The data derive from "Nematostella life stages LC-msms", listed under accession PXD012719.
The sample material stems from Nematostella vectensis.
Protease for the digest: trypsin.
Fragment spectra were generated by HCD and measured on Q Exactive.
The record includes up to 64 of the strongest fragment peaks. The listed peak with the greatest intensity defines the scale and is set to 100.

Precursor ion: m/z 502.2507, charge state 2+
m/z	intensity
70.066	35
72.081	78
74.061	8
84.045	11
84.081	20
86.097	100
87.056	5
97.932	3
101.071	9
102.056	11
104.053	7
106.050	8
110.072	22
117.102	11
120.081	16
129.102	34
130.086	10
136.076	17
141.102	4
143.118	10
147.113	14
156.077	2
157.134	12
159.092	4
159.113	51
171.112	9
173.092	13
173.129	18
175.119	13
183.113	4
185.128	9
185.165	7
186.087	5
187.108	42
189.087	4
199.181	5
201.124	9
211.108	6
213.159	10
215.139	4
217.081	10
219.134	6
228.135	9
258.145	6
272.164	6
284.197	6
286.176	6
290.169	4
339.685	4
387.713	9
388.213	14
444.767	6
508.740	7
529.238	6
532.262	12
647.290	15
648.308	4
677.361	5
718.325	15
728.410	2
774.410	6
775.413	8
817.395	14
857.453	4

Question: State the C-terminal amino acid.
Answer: It is arginine (R).

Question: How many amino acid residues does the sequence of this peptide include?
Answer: A total of 9 residues.

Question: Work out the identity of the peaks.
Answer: immonium V at 72.081 | immonium N at 87.056 | immonium W at 159.092 | a2+ at 159.113 | y1+ at 175.119 | b2+ at 187.108 | b3+ at 286.176 | y4+ at 532.262 | y5+ at 647.290 | y6+ at 718.325 | y7+ at 817.395

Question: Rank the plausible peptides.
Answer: SVVADWNGR, secure

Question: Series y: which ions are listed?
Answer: y1, y4, y5, y6 and y7.

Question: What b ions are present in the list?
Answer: b2 and b3.

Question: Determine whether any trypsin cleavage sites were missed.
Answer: There are none.

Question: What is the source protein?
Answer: Uncharacterized protein (NEMVEDRAFT_v1g236748, A7RYG0), residues 177 to 185.